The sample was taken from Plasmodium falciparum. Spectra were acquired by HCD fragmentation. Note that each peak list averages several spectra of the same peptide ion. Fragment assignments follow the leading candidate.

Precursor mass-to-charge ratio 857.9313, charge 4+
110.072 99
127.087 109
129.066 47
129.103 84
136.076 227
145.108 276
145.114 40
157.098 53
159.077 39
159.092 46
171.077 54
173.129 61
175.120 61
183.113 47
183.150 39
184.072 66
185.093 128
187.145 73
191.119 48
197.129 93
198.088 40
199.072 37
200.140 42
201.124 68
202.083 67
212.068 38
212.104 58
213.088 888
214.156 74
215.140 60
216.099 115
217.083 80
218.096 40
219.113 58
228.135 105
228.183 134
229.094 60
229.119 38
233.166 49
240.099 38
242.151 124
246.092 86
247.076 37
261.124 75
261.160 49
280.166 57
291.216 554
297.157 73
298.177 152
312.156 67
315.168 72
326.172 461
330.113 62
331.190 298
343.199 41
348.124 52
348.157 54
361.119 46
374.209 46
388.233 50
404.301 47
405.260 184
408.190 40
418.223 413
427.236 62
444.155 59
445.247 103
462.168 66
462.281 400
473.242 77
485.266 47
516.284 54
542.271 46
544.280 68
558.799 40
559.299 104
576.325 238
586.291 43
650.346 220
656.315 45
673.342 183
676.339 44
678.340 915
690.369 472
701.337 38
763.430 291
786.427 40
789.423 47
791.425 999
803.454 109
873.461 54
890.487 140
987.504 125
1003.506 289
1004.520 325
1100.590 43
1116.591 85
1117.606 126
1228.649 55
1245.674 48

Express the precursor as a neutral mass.
3427.696 Da, i.e. (m/z − 1.00728) × 4.

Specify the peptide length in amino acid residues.
28 residues long.

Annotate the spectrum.
291.216: y1, 405.260: y2, 462.281: y3, 576.325: y4, 690.369: y5, 803.454: y6, 890.487: y7, 1004.520: y8, 1117.606: y9, 1245.674: y10, 331.190: b1, 418.223: b2, 678.340: b4, 791.425: b5, 1003.506: b7, 1116.591: b8, 388.233: y2-NH3, 673.342: y5-NH3, 786.427: y6-NH3, 873.461: y7-NH3, 987.504: y8-NH3, 1100.590: y9-NH3, 1228.649: y10-NH3, 650.346: a4, 763.430: a5, 157.098: int. SP-CO, 159.077: int. AS, 173.129: int. SI-CO, 183.113: int. SI-H2O, 184.072: int. NS-H2O, 185.093: int. SP, 187.145: int. TI-CO, 191.119: int. FA-CO, 197.129: int. TI-H2O, 198.088: int. TN-H2O, 199.072: int. DT-H2O, 200.140: int. IN-CO, 201.124: int. SI, 202.083: int. NS, 213.088: int. PD, 214.156: int. IQ-CO, 215.140: int. TI, 216.099: int. TN, 217.083: int. DT, 218.096: int. NM-CO, 219.113: int. FA, 228.135: int. IN, 229.094: int. NN, 229.119: int. DL, 233.166: int. LF-CO, 242.151: int. IQ, 246.092: int. NM, 247.076: int. MD, 261.124: int. PY, 261.160: int. LF, 297.157: int. INS-H2O, 315.168: int. INS, 326.172: int. IPD, 330.113: int. MDT-H2O, 343.199: int. TIQ, 348.124: int. MDT, 348.157: int. SPY, 361.119: int. NMD, 374.209: int. PYI, 462.168: int. TNMD, 473.242: int. PDLF, 544.280: int. PDLFA, 586.291: int. PYIPD, 136.076: Y immonium, 159.092: W immonium, 145.108: tag ion

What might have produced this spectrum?
(itraq4)-WSPYIPDLFASSTNMDTIQINSINNGNK(itraq4) (high)

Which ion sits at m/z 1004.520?
m/z 1004.520: y8, the last 8 residues (NSINNGNK), charge 1+.